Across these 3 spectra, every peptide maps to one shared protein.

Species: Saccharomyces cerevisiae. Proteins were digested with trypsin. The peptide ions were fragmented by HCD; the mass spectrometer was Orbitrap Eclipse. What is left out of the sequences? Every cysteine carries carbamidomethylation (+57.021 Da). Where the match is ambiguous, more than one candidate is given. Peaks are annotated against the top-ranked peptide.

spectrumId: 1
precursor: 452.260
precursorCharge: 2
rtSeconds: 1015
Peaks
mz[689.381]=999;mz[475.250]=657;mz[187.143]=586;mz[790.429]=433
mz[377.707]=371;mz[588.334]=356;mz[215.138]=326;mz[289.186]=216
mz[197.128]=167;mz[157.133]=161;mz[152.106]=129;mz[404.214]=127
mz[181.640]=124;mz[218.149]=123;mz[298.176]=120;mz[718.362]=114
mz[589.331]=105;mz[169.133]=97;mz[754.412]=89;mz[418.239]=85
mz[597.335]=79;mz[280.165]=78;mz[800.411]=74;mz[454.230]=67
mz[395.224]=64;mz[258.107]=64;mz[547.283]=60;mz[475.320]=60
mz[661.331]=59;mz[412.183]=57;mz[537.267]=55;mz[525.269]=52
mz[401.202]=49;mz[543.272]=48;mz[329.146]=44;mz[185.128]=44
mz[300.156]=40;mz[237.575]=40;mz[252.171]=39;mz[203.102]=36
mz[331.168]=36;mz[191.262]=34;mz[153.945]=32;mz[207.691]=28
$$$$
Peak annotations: 218.149: y2 +AK, 289.186: y3 +A, 404.214: y4 +D, 475.250: y5 +A, 588.334: y6 +I, 689.381: y7 +T, 790.429: y8 +T, 215.138: b2 +LT, 197.128: b2-18, 298.176: b3-18, 187.143: a2, 157.133: IA-28 internal, 185.128: IA internal, 203.102: TT internal, 258.107: ADA internal, 300.156: IAD internal, 329.146: ADAA internal, 401.202: TIAD internal
Candidates:
- LTTIADAAK, very strong

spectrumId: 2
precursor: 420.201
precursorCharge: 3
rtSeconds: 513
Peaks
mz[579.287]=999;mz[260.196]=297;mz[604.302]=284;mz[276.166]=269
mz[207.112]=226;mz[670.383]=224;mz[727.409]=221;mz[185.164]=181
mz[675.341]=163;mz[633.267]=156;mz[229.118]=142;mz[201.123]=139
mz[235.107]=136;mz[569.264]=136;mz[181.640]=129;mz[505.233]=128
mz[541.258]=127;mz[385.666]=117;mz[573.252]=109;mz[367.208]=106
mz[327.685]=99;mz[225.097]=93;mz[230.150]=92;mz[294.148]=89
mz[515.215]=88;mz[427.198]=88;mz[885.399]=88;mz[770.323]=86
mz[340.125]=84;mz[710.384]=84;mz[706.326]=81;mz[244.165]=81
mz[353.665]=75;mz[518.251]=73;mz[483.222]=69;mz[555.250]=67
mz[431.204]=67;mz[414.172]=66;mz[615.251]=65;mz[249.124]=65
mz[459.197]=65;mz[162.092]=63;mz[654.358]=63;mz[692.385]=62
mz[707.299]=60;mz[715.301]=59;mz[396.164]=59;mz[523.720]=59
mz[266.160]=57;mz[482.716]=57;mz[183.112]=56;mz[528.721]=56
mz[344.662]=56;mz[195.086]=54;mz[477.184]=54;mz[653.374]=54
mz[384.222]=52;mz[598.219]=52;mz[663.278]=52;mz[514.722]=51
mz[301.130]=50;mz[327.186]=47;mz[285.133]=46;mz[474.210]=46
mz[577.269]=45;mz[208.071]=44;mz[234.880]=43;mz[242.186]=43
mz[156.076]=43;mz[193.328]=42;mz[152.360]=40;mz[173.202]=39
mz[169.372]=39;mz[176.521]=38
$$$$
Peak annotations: 294.148: y2 +M[Oxidation]K, 431.204: y3 +H, 633.267: y5 +SD, 770.323: y6 +H, 385.666: y6^2, 459.197: y7^2 +F, 523.720: y8^2 +E, 573.252: y9^2 +V, 483.222: b8^2, 230.150: y2-64, 367.208: y3-64, 569.264: y5-64, 615.251: y5-18, 706.326: y6-64, 353.665: y6-64^2, 427.198: y7-64^2, 514.722: y8-18^2, 515.215: y8-17^2, 541.258: y9-64^2, 185.164: a2
Candidates:
- IVEFHSDHM[Oxidation]K, very strong

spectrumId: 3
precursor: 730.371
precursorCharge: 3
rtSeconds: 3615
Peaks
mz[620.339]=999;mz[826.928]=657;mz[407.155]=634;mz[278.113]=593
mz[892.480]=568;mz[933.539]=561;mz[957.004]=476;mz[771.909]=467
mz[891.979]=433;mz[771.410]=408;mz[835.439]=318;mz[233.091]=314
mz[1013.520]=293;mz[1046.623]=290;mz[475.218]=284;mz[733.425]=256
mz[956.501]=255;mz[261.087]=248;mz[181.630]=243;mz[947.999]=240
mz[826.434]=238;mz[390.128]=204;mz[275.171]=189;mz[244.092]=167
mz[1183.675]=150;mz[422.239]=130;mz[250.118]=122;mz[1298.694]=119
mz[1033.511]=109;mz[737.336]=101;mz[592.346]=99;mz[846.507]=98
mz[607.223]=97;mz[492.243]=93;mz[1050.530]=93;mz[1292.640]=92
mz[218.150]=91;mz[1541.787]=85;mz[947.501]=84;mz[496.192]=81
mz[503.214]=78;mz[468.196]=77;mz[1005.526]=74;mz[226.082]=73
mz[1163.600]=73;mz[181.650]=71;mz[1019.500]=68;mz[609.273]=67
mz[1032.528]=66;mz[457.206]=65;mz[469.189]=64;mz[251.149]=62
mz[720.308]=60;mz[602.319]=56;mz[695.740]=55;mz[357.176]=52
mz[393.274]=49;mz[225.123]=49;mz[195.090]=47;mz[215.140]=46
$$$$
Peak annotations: 218.150: y2 +AK, 275.171: y3 +G, 422.239: y4 +F, 620.339: y6 +PT, 733.425: y7 +L, 846.507: y8 +L, 933.539: y9 +S, 1046.623: y10 +L, 1183.675: y11 +H, 592.346: y11^2, 771.410: y14^2 +GWD, 835.439: y15^2 +Q, 891.979: y16^2 +I, 956.501: y17^2 +E, 1013.520: y18^2 +N, 278.113: b2 +YN, 407.155: b3 +E, 826.434: y15-18^2, 826.928: y15-17^2, 947.501: y17-18^2, 261.087: b2-17, 390.128: b3-17, 503.214: b4-17, 250.118: a2, 226.082: NE-18 internal, 244.092: NE internal, 251.149: HL internal, 357.176: NEI internal, 496.192: GWDH internal, 771.909: y14^2 iso1, 892.480: y16^2 iso1, 957.004: y17^2 iso1
Candidates:
- YNEIQGWDHLSLLPTFGAK, very strong

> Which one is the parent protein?
Pyruvate decarboxylase isozyme 1 (PDC1, P06169).

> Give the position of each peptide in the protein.
IVEFHSDHMK (306-315), LTTIADAAK (334-342), YNEIQGWDHLSLLPTFGAK (487-505).

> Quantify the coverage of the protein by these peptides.
Of the 563 residues in the protein, the peptides cover 38, or 7%.